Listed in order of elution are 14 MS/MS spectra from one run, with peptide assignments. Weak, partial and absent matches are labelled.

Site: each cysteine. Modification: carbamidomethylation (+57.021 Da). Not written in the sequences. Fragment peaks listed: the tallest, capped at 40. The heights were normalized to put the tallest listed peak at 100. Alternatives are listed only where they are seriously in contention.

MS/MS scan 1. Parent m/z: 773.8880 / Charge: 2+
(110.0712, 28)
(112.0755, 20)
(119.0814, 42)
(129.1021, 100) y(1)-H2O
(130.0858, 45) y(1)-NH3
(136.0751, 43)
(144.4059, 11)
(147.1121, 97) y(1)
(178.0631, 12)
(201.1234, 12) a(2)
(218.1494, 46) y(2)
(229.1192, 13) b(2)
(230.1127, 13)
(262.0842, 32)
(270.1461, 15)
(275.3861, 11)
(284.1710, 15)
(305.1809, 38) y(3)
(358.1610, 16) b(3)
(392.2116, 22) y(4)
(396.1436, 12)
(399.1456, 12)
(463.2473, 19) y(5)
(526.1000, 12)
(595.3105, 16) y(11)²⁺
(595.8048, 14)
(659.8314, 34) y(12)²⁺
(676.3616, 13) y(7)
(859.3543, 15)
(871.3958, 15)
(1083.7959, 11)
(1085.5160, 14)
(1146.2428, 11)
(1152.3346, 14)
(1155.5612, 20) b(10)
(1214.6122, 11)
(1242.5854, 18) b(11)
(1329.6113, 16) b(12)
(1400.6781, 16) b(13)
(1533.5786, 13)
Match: LDELRDEGK[+27.9949]ASSAK
Reliability: 0.90

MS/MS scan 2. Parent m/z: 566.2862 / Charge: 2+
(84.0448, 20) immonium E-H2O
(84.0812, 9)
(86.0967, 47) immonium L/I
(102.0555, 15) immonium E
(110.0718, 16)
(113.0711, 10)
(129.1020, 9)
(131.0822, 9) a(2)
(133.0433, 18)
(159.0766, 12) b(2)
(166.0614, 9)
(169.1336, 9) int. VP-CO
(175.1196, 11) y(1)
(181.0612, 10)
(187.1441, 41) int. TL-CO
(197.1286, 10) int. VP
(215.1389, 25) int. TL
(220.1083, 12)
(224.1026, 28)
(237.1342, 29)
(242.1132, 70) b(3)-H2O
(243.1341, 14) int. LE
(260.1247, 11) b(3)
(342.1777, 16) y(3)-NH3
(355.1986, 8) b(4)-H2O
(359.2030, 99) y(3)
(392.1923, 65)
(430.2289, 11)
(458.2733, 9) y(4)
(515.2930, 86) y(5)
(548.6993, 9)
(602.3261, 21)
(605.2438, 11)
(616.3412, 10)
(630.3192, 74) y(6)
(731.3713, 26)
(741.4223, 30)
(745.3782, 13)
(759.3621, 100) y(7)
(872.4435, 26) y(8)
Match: ASTLES[+27.9949]GVPSR
Reliability: 0.90

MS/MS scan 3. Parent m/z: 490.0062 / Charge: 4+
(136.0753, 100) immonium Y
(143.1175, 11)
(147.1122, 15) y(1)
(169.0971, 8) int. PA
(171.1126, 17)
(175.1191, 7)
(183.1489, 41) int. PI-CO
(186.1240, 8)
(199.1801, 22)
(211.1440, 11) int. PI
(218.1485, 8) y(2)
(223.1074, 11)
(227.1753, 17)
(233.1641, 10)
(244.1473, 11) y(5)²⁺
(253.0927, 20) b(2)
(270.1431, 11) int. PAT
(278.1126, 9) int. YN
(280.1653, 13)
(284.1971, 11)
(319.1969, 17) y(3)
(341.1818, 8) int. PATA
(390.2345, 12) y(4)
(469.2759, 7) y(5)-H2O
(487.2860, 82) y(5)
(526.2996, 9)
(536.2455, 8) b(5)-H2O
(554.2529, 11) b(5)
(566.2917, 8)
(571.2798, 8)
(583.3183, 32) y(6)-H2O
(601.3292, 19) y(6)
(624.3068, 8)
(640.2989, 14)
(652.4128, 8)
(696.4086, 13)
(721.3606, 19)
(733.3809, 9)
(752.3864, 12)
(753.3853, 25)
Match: HDTSLKPIS[+27.9949]VSYNPATAK
Reliability: 0.15
Could also be: HDTSLKPISVS[+27.9949]YNPATAK, probability 0.15; HDTSLK[+27.9949]PISVSYNPATAK, probability 0.05
The doubt is over which residue is modified.

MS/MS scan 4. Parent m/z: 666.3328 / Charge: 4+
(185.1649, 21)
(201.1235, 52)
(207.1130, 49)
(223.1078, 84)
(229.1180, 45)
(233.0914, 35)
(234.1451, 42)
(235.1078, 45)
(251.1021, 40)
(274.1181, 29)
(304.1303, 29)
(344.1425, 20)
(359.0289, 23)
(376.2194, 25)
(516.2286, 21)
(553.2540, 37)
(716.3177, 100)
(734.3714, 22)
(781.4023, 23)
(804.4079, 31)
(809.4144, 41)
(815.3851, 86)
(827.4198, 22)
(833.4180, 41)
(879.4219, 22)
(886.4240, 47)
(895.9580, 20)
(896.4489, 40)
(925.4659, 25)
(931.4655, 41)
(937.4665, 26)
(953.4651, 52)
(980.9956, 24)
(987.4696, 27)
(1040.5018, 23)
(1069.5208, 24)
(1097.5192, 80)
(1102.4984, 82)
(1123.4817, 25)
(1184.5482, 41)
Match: not identified

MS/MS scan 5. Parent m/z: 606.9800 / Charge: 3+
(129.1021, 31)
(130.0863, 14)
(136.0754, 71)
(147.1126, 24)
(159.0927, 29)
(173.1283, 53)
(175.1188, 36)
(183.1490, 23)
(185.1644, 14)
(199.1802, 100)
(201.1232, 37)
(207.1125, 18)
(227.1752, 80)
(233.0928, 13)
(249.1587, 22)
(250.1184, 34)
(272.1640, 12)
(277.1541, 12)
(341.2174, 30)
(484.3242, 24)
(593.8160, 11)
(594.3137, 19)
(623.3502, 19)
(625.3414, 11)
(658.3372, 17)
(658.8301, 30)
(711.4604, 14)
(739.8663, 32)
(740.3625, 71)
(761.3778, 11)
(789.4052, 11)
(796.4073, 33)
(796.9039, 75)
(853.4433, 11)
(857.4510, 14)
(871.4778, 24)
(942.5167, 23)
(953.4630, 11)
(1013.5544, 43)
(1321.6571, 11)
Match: not identified

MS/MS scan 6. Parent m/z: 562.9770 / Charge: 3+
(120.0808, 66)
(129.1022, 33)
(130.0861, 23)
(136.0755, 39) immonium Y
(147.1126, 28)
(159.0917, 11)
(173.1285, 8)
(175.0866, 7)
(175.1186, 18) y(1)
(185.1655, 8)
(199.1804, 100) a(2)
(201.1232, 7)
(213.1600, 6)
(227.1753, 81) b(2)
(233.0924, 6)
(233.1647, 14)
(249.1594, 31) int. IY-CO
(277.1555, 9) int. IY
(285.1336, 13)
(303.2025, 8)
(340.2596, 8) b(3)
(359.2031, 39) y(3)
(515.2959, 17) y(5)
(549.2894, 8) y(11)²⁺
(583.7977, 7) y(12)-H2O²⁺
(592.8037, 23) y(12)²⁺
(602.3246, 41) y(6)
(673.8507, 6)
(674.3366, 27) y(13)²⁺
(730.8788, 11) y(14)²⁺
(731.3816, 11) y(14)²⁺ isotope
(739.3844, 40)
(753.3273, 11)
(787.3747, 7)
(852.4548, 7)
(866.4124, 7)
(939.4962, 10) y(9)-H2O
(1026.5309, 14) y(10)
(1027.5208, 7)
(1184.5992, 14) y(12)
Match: LLIYSAS[-18.0106]NLQSGVPSR
Reliability: 0.65
Could also be: LLIYS[-18.0106]ASNLQSGVPSR, probability 0.05
The doubt is over which residue is modified.

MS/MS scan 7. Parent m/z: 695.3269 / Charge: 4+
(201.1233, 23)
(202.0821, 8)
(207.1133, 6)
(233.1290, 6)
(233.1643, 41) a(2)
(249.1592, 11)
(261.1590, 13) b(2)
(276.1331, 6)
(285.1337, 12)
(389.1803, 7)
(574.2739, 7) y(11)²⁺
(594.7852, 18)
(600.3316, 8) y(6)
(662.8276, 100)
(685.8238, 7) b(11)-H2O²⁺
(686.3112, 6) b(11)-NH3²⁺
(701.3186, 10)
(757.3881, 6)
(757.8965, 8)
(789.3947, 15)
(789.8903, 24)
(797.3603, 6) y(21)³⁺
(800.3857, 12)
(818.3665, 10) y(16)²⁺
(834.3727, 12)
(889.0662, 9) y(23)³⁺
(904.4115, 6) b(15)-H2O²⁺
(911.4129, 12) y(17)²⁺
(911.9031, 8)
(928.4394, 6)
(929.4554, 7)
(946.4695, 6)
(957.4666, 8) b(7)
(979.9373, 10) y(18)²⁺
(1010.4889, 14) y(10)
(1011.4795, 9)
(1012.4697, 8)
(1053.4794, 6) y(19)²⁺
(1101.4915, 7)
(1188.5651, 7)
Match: LFQFHFHWGSTNEHGSEHTVD[-18.0106]GVK
Reliability: 0.30
Could also be: LFQFHFHWGSTNEHGSEHT[-18.0106]VDGVK, probability 0.05
The doubt is over which residue is modified.

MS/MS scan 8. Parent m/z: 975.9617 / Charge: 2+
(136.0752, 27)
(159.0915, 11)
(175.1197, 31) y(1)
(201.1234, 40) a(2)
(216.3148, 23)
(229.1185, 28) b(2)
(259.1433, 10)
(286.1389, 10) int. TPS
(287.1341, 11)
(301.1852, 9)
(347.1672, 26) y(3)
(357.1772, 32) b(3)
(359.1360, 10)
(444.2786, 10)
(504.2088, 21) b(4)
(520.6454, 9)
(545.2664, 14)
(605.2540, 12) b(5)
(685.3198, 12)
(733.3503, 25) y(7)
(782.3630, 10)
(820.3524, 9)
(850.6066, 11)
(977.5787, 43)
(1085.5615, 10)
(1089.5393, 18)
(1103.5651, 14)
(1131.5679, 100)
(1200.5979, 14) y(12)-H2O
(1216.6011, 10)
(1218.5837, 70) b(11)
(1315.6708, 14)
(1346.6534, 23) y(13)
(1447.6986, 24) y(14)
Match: DIQM[+15.9949]TQTPSSLS[+27.9949]ASLGDR
Reliability: 0.15
Could also be: DIQM[+15.9949]TQTPSSLSAS[+27.9949]LGDR, probability 0.15
The doubt is over which residue is modified.

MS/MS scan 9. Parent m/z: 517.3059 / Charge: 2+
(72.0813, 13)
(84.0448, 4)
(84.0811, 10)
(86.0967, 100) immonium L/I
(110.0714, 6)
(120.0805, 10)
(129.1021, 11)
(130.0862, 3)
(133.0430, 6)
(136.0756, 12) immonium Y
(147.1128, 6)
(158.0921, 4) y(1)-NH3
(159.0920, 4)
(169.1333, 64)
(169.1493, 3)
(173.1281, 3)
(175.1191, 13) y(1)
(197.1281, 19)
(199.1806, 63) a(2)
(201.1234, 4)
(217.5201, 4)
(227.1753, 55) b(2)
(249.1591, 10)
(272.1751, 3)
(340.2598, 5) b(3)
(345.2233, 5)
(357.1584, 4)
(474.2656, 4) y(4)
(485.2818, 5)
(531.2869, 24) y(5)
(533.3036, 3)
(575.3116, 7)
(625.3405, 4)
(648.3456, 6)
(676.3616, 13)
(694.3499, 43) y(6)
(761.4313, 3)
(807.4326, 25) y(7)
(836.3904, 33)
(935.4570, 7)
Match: LLIYGAS[+27.9949]IR
Reliability: 0.85

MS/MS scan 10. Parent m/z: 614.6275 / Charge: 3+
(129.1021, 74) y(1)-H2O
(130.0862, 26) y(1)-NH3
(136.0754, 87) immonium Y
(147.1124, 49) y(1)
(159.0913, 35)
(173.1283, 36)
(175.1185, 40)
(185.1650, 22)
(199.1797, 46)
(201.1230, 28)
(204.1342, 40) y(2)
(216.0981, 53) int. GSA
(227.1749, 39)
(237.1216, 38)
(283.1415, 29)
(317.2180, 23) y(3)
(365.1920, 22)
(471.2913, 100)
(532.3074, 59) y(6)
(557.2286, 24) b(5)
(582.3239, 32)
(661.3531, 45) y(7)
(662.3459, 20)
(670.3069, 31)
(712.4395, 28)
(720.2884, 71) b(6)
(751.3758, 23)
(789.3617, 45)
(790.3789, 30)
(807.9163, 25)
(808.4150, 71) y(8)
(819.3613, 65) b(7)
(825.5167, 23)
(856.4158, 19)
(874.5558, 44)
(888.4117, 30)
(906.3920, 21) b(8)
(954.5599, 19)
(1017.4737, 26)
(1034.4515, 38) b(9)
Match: [+26.0157]-DSGRDYVSQFEGSALGK
Reliability: 0.80

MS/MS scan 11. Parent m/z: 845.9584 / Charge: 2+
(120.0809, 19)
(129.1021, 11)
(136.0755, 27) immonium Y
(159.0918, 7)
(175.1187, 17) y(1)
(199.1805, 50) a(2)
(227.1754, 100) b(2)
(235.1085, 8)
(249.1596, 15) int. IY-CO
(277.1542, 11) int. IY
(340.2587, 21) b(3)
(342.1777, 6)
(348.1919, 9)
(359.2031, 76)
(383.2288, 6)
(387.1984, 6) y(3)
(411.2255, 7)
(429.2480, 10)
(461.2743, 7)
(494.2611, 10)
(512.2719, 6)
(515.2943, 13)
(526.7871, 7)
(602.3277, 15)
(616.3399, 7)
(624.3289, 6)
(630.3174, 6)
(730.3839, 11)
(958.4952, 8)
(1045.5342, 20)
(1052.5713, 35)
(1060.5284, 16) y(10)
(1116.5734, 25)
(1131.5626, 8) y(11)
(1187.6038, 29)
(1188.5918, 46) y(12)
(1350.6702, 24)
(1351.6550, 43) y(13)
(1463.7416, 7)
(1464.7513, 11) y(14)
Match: LLIYGASSR[+0.9840]ATGIPDR
Reliability: 0.40

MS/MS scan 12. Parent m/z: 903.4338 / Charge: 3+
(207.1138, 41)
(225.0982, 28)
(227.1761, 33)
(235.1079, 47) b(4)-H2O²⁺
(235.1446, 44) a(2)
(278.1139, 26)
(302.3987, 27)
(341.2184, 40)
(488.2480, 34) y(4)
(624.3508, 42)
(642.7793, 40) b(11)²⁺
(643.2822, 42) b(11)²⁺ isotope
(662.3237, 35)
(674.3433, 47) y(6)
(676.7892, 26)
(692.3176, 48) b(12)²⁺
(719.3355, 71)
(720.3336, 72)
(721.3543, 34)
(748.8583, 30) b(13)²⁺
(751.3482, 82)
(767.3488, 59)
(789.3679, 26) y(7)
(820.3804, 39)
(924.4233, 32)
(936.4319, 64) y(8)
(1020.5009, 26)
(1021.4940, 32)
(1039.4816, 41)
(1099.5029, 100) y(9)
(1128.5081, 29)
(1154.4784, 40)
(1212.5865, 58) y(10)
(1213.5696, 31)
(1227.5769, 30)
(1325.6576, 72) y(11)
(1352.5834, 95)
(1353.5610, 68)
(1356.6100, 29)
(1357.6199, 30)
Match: YVSHFETEGPHVLLYFDSVPTS[+27.9949]R
Reliability: 0.20
Could also be: YVSHFETEGPHVLLYFDSVPT[+27.9949]SR, probability 0.15
The doubt is over which residue is modified.

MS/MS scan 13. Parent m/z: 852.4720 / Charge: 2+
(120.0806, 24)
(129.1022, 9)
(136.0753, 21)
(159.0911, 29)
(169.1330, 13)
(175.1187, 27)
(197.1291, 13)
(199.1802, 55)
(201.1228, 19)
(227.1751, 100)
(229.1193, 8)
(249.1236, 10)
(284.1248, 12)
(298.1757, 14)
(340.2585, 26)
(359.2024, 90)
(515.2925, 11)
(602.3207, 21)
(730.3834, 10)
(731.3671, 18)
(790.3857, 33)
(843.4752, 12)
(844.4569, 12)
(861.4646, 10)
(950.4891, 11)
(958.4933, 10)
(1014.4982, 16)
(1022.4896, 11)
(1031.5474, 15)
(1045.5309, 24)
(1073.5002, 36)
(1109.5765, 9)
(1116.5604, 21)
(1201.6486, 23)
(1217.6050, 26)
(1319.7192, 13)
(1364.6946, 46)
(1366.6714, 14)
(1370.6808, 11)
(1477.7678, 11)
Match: no confident match

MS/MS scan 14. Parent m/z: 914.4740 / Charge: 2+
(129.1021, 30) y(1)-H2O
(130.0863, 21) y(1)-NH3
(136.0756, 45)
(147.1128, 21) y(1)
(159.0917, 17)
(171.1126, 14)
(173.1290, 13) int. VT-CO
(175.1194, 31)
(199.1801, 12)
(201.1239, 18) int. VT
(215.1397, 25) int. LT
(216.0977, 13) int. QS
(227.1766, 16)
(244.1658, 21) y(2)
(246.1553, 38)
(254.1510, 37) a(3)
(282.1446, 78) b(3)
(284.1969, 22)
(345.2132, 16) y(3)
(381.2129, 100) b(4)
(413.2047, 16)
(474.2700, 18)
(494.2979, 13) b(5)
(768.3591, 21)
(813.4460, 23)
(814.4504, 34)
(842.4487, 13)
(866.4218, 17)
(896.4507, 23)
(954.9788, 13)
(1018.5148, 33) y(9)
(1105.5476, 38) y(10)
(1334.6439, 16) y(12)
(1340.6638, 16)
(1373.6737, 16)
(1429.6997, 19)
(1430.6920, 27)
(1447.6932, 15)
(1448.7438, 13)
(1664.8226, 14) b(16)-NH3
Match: GE[-18.0106]IVLTQSPDFQSVTPK
Reliability: 0.85

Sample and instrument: Sample origin: Homo sapiens. Sample details: material: wound fluid; clinical group: fingertip amputation wound; treatment: silicone finger cap. The peptides result from digestion with trypsin. Instrument for these spectra: Q Exactive HF.